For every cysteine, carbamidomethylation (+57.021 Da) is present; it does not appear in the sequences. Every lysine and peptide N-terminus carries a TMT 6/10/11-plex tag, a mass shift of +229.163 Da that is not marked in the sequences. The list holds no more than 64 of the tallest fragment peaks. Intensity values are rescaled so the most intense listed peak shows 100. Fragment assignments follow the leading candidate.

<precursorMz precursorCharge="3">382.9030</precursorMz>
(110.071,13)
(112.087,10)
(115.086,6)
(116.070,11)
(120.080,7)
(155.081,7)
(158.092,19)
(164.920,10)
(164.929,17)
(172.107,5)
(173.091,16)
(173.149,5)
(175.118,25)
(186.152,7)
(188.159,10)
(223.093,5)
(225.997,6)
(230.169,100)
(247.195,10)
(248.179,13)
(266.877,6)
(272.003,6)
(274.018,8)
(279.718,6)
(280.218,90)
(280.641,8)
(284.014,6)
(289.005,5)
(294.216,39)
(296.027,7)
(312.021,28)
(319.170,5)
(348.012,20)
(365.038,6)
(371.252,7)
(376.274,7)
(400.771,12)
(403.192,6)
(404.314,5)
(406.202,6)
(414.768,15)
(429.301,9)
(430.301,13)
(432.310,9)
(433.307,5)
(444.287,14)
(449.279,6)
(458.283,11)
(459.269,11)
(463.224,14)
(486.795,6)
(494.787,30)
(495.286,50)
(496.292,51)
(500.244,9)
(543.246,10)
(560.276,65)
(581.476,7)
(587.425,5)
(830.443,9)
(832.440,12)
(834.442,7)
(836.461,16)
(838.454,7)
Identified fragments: y1+ +R (175.118); y3+ +SG (319.170); y4+ +S (406.202); y5+ +G (463.224); y5+++ (155.081); y6+ +P (560.276); y6++ (280.641); b1+ +K (587.425); b1++ (294.216); b3++ +PG (371.252); b4++ +S (414.768); b5++ +S (458.283); b6++ +G (486.795); y1-NH3+ (158.092); y6-NH3+ (543.246); b5-H2O++ (449.279); imm R-NH3 (112.087); tag ion (230.169)
Ranked matches:
1. KPGSSGR (confidence 0.99)
PTMs: only the fixed ones; Molecular formula: C43[13C]8H89N13[15N]2O14; Mass error: -4.4 ppm; Taxon: Mus musculus; Residues whose order the peaks leave open: none

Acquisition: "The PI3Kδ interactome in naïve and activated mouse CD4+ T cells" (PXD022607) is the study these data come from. The sample was prepared from Mus musculus. Experimental condition: material: CD4+ T cell blasts; extract: streptavidin affinity purification; mixed: p110δ-AviTag vs control pull-down, unstimulated vs TCR-stimulated. The sample was digested using trypsin. Note that the data were acquired on Q Exactive Plus with HCD fragmentation.